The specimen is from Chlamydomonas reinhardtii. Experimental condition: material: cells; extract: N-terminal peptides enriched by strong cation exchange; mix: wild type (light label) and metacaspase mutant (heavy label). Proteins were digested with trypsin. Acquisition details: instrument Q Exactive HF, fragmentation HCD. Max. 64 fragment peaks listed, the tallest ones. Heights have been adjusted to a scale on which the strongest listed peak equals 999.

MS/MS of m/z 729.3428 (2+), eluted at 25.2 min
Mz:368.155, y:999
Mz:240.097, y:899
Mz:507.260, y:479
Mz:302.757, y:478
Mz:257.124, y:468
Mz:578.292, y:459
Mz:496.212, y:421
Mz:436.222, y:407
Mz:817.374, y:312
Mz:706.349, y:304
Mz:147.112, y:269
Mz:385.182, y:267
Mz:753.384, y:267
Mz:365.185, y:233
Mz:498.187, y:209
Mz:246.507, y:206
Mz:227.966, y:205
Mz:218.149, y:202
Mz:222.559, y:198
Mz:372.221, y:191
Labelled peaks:
m/z 368.155: b3
m/z 240.097: b2
m/z 507.260: y5
m/z 257.124: internal-QQ
m/z 578.292: y6
m/z 496.212: b4
m/z 436.222: y4
m/z 817.374: y8-NH3
m/z 706.349: y7
m/z 147.112: y1
m/z 385.182: internal-QQQ
m/z 365.185: y3
m/z 218.149: y2
m/z 372.221: y4-CH4SO
Match: [Gln->pyro-Glu]-QQQQQQQAAAM[Oxidation]AK (prob. 99%)
Molecular formula: C58H96N20O22S | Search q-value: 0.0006 | Protein match: Uncharacterized protein (CHLRE_09g400050v5, A0A2K3DCX4) | Position in protein: 351-363 | Order not fixed by the main ion series: Q1-Q2